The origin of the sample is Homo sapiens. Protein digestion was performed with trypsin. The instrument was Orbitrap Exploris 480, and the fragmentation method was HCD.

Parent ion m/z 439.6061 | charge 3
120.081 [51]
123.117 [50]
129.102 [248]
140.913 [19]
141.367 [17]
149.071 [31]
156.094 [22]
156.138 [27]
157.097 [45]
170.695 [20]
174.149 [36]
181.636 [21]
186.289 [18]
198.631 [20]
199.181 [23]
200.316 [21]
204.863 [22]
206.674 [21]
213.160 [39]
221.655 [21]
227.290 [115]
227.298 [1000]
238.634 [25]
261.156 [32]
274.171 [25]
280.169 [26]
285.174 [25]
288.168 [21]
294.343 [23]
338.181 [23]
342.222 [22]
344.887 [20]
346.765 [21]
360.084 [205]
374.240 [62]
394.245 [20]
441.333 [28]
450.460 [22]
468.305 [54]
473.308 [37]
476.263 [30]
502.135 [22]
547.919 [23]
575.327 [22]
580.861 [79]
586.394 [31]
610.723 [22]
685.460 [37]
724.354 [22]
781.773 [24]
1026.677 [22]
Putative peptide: GVPQHLVLVLGGK (near certain)
Modified residues: none; Monoisotopic mass: 1315.7976 Da; Intensity explained: 23%; Bonds covered: 7 of 12; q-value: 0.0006; Observed mass: 1315.796 Da; Specificity: one end was not made by the enzyme; Residues whose order the peaks leave open: G1-V2, P3-Q4, H5-L6, G11-K13
Assigned peaks:
m/z 129.102: a2
m/z 157.097: b2
m/z 261.156: y3
m/z 374.240: y4
m/z 468.305: y9^2
m/z 473.308: y5
m/z 476.263: int(PQHL)
m/z 575.327: int(PQHLV)
m/z 580.861: y11^2
m/z 586.394: y6
m/z 685.460: y7